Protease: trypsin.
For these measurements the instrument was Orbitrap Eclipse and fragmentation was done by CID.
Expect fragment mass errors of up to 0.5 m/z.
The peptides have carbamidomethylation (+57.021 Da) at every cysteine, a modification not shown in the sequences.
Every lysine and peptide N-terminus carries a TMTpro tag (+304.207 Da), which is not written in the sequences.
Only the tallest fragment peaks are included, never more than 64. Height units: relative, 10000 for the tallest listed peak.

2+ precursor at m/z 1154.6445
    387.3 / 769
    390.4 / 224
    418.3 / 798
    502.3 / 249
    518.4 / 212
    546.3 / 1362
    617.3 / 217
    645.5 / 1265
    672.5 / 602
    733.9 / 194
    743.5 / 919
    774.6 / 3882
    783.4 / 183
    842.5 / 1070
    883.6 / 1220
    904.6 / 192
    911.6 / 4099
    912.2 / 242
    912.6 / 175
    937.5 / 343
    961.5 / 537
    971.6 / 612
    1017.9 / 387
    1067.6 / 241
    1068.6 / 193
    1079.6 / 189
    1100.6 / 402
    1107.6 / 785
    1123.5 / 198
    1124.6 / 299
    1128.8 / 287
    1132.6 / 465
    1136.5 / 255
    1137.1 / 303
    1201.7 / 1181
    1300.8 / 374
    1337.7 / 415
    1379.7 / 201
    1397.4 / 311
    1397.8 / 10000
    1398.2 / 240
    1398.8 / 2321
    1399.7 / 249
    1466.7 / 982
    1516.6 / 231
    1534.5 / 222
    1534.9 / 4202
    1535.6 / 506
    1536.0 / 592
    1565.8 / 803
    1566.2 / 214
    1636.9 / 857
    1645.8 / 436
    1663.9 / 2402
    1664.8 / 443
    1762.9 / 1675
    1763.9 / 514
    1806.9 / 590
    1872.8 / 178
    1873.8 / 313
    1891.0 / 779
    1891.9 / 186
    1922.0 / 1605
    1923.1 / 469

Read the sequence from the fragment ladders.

The precursor sits at m/z 1154.6445 with charge 2+, so the neutral mass is 2307.274 Da.

y ions read from the C-terminal end; the starting point is water plus a proton (19.018):
y? 387.3: +368.3 = a gap (residues unknown)
y? 502.3: +115.0 = D
y? 672.5: +170.2 = tentatively A + V, or G + L/I, order unknown
y? 743.5: +71.0 = A
y? 842.5: +99.0 = V
y? 971.6: +129.1 = E
y? 1100.6: +129.0 = E
y? 1201.7: +101.1 = T
y? 1300.8: +99.1 = V
y? 1397.8: +97.0 = P
y? 1534.9: +137.1 = H
y? 1663.9: +129.0 = E
y? 1762.9: +99.0 = V
y? 1891.0: +128.1 = Q
Subtract the last y ion from the whole peptide (MH+): 417.3 = L/I with the terminal +304.21

The b series goes from the N-terminus, and its starting value is a proton (1.007):
b1 418.3: +417.3 = L/I with the terminal +304.21
b2 546.3: +128.0 = Q
b3 645.5: +99.2 = V
b4 774.6: +129.1 = E
b5 911.6: +137.0 = H
b7 1107.6: +196.0 = tentatively P + V, order unknown
b9 1337.7: +230.1 = tentatively D + D, or E + T, or M + V, order unknown
b10 1466.7: +129.0 = E
b11 1565.8: +99.1 = V
b12 1636.9: +71.1 = A
b14 1806.9: +170.0 = tentatively A + V, or G + L/I, order unknown
b15 1922.0: +115.1 = D
The last b ion falls 368.3 short of MH+ minus water, which corresponds to a gap (residues unknown)

That gives LQVEHPVTEEVA<gap 170.0>D<gap 368.3>; these steps do not settle the rest. L stands for leucine or isoleucine, which have the same mass.

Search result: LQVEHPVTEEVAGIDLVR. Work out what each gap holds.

170.0 Da is GI, whose residues add up to 170.106.
368.3 Da is LVR, whose residues add up to 368.254.
Total: 2307.276 Da calculated, 2307.274 Da from the precursor.

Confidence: secure
Fragment assignments:
y3 387.3
a1 390.4
b1 418.3
y4 502.3
a2 518.4
b2 546.3
a3 617.3
b3 645.5
y6 672.5
y7 743.5
b4 774.6
y8 842.5
a5 883.6
b5 911.6
b15(2+) 961.5
y9 971.6
b17(2+) 1067.6
a7 1079.6
y10 1100.6
b7 1107.6
y11 1201.7
y12 1300.8
b9 1337.7
y13-H2O 1379.7
y13 1397.8
b10 1466.7
y14 1534.9
b11 1565.8
b12 1636.9
y15 1663.9
y15 isotope 1664.8
y16 1762.9
y16 isotope 1763.9
b14 1806.9
y17 1891.0
y17 isotope 1891.9
b15 1922.0
b15 isotope 1923.1